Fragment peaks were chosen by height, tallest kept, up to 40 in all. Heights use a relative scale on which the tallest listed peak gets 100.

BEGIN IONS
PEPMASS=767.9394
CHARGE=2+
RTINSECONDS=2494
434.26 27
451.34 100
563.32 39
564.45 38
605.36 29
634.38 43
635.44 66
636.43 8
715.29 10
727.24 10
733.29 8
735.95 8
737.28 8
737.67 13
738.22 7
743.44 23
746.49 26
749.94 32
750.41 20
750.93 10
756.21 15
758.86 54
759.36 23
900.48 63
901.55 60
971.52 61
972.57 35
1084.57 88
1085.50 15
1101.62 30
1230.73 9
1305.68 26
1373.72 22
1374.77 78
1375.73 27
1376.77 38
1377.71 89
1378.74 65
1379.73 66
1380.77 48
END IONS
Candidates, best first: {"[+304.2071]-EEAHEAIK[+304.2071]": "almost certain, 99%"}
Modified residues: a TMTpro tag on the N-terminus and a TMTpro tag on K8
Calculated mass: 1533.8648 Da
Precursor error: -0.4 ppm
Bonds covered: 6 of 7
Organism: Streptomyces formicae
Order taken from the database: H4-E5
Ion assignments: y1 at 451.34; y2 at 564.45; y3 at 635.44; y5 at 901.55; y6 at 972.57; y7 at 1101.62; b1 at 434.26; b2 at 563.32; b3 at 634.38; b5 at 900.48; b6 at 971.52; b7 at 1084.57; y4-H2O at 746.49; a4 at 743.44; parent-H2O^2 at 758.86; y3+i at 636.43; b7+i at 1085.50

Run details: Sample species: Streptomyces formicae. Conditions of this sample: material: whole-cell biomass; medium: SFM agar; time: 5 days growth. enzyme=trypsin. Instrument: Orbitrap Eclipse, CID. The fragment scans are low resolution (about ±0.5 m/z).